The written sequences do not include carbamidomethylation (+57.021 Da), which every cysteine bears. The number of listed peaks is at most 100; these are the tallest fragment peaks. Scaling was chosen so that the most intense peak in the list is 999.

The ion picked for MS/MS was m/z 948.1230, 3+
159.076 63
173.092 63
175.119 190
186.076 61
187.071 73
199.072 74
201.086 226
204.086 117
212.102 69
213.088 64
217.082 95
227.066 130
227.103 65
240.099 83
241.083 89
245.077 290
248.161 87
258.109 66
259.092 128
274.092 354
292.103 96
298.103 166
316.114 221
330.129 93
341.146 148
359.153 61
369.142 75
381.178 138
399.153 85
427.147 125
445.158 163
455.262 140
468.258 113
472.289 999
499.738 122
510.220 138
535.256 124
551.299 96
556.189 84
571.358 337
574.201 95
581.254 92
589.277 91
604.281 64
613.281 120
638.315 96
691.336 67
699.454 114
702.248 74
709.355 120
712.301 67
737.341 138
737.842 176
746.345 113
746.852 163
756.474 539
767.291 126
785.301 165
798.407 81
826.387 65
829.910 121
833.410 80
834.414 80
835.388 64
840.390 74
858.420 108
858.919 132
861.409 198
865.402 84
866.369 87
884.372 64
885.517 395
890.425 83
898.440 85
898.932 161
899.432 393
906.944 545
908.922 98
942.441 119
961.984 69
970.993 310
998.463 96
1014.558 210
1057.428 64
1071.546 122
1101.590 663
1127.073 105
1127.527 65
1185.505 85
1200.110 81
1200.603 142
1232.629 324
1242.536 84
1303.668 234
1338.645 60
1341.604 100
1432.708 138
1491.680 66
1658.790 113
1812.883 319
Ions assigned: 159.076 internal-DA-CO, 173.092 internal-AE-CO, 175.119 y1, 187.071 internal-DA, 201.086 internal-AE, 217.082 a2, 227.066 b2-H2O, 227.103 internal-PE, 240.099 internal-EQ-H2O, 241.083 internal-EE-H2O, 245.077 b2, 258.109 internal-EQ, 259.092 internal-EE, 298.103 b3-H2O, 316.114 b3, 330.129 internal-AEE, 381.178 internal-PGPE, 427.147 b4-H2O, 445.158 b4, 455.262 y4-NH3, 472.289 y4, 510.220 internal-PGPEE, 551.299 y10++, 556.189 b5-H2O, 571.358 y5, 574.201 b5, 581.254 internal-PGPEEA, 699.454 y6, 756.474 y7, 785.301 b7-H2O, 829.910 y15++, 858.420 y16++, 858.919 y16++ isotope, 884.372 b8-H2O, 885.517 y8, 898.440 y17-NH3++, 906.944 y17++, 942.441 prec-NH3+++, 961.984 y18-H2O++, 970.993 y18++, 1014.558 y9, 1101.590 y10, 1127.527 b10, 1232.629 y11, 1303.668 y12, 1432.708 y13, 1658.790 y15, 1812.883 y17
Best hit: EDAEEQTVKPGPEEAMSEEGKVPLSR - high, 99%
PTMs: none; Formula: C118H192N32O47S; Theoretical neutral mass: 2841.3338 Da; Explained intensity: 62%; Bonds covered: 19 of 25; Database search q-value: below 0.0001; Protein match: Microtubule-associated protein 1A (Map1a, Q9QYR6); Position in protein: 1036-1061; Protein's organism: Mus musculus; Order not fixed by the main ion series: E1-D2, Q6-V8, P12-E13, P23-S25

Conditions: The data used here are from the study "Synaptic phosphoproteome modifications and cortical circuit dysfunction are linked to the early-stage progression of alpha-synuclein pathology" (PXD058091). The sample was sourced from Mus musculus. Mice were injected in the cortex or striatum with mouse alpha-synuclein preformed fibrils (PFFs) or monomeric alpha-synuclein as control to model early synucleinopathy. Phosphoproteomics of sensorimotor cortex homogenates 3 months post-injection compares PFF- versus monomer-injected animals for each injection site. Sample details: strain: C57; material: sensorimotor cortex homogenate; treatment: alpha-synuclein preformed fibrils; time: 3 months post-injection; extract: phosphopeptide enrichment (PolyMAC). Digestion of the proteins employed trypsin. The fragmentation method was HCD, and the measurements were made on Orbitrap Fusion Lumos.